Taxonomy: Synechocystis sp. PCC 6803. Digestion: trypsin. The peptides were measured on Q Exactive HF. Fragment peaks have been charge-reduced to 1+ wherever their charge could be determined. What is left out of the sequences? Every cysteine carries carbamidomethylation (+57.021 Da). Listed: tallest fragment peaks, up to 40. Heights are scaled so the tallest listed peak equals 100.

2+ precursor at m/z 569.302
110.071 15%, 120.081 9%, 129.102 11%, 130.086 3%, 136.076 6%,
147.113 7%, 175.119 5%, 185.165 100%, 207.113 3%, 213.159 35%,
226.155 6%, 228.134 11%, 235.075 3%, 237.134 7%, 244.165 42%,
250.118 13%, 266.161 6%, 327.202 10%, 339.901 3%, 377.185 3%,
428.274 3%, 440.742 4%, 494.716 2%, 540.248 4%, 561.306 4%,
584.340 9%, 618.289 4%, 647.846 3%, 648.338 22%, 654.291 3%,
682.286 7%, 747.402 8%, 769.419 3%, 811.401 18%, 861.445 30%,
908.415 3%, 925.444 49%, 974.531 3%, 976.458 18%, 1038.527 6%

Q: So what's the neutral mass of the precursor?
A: 1136.589 Da, the result of (m/z minus 1.00728) times 2.

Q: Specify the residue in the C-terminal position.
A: That is lysine (K).

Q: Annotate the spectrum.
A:
m/z 129.102: y1-H2O
m/z 130.086: y1-NH3
m/z 136.076: Y immonium
m/z 147.113: y1
m/z 185.165: a2
m/z 213.159: b2
m/z 226.155: y2-H2O
m/z 228.134: internal LN
m/z 235.075: internal SM(ox)
m/z 244.165: y2
m/z 327.202: b3
m/z 561.306: y5
m/z 584.340: y6-CH4SO
m/z 648.338: y6
m/z 747.402: y7-CH4SO
m/z 811.401: y7
m/z 861.445: y8-CH4SO
m/z 908.415: y8-NH3
m/z 925.444: y8
m/z 974.531: y9-CH4SO
m/z 1038.527: y9

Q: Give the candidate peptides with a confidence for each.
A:
1. VLNYSM(ox)GLPK 99%

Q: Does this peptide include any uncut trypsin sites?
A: No, none.

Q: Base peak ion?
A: That peak, m/z 185.165, is a2: the first 2 residues (VL), charge 1+, minus CO.

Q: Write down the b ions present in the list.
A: b2 and b3.